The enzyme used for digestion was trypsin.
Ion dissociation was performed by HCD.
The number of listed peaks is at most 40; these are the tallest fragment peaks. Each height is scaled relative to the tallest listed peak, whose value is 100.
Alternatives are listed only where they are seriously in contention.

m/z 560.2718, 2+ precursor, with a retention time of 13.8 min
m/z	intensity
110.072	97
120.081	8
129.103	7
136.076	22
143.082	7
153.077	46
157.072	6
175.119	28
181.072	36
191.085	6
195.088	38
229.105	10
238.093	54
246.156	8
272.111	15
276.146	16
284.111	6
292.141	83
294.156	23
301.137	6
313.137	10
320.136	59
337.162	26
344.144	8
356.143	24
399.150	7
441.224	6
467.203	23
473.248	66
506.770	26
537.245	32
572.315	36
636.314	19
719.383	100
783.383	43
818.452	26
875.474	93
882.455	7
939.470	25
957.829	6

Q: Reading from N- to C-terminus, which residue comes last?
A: Arginine, symbol R.

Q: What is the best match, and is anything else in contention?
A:
* [Carbamyl]-HGVFVGSAM[Oxidation]R, probability 0.85

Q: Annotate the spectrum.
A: y7-CH4SO = 719.38, immonium H = 110.07, y9-CH4SO = 875.47, y5-CH4SO = 473.25, b2 = 238.09, a1 = 153.08, y7 = 783.38, y6-CH4SO = 572.32, b1 = 181.07, y5 = 537.25, y1 = 175.12, b3 = 337.16, y8-CH4SO = 818.45, y9 = 939.47, y6 = 636.31, immonium F = 120.08, y8 = 882.46